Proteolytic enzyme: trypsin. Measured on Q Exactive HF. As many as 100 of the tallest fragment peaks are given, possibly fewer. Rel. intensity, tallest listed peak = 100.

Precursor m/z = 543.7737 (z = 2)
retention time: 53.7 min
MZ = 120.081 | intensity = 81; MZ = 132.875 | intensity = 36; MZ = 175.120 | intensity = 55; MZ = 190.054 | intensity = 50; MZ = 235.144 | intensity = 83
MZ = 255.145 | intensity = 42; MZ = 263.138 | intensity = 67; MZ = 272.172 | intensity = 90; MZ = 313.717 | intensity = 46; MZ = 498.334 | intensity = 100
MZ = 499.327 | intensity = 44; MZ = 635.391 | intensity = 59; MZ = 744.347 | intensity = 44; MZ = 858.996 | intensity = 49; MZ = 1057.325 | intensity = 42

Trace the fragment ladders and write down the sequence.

The precursor at m/z 543.7737 with charge 2+ has a neutral mass of 1085.533 Da.

Series: y; read from: C-terminus; start: water plus a proton (19.018):
y1 175.120: +156.102 = R
y2 272.172: +97.052 = P
y4 498.334: +226.162 = possibly L/I + L/I
y5 635.391: +137.057 = H
What is left from the last y ion to MH+: 451.15 = a gap that this step does not resolve

Reading, N- to C-terminus: (451.15 Da)H(226.162 Da)PR (unresolved stretches are given as masses).

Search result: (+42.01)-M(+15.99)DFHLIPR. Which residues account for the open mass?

(+42.01)-M(+15.99)DF weighs 451.141, for the gap of 451.15.
LI weighs 226.168, for the gap of 226.162.
Calculated mass 1085.533 Da; observed 1085.533 Da.

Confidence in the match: confident, 99%
Fragment annotation:
mz,ion
498.334,y4+
272.172,y2+
120.081,F immonium
635.391,y5+
175.120,y1+
190.054,b1+
255.145,y2-NH3+